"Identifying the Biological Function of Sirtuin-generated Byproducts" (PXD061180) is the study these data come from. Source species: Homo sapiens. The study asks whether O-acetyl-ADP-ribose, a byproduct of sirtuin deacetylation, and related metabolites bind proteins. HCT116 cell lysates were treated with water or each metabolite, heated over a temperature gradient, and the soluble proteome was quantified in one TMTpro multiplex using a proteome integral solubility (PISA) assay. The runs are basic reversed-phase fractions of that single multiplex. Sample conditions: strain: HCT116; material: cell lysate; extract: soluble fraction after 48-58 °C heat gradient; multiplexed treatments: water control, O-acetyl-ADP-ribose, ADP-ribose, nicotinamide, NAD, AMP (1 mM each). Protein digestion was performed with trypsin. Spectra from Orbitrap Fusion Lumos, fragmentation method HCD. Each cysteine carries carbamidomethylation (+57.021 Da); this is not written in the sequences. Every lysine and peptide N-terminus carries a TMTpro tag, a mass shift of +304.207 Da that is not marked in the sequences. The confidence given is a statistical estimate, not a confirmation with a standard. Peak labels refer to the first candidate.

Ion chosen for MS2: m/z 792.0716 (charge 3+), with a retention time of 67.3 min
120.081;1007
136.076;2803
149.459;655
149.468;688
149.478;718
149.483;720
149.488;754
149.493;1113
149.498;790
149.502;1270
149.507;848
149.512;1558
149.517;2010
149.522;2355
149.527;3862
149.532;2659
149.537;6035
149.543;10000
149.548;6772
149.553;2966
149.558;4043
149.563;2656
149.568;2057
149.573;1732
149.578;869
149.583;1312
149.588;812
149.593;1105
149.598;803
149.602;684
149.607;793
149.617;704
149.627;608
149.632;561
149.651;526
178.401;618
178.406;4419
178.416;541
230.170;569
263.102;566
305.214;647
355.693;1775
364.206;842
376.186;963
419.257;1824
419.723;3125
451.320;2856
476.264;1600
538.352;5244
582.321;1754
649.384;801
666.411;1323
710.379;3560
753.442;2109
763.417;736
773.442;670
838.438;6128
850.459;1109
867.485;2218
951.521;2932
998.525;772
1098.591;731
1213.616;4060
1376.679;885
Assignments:
  451.320 y1 +K
  538.352 y2 +S
  666.411 y3 +Q
  753.442 y4 +S
  867.485 y5 +N
  998.525 y6 +M
  419.257 b1 +N
  582.321 b2 +Y
  710.379 b3 +Q
  838.438 b4 +Q
  951.521 b5 +L
  1098.591 b6 +F
  1213.616 b7 +D
  1376.679 b8 +Y
  649.384 y3-NH3
  850.459 y5-NH3
  376.186 LFD internal
  120.081 imm. F
  136.076 imm. Y
  305.214 whole tag
Top candidate: NYQQLFDYMNSQSK
Conf.: 99%
Not ruled out: n/a
Modifications: only the fixed ones; Elemental formula: C93[13C]14H162N22[15N]4O32S; Monoisotopic mass: 2373.1920 Da; Bonds covered: 13 of 13; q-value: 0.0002; Species: Homo sapiens; Measured neutral mass: 2373.193 Da; Residues whose order the peaks leave open: none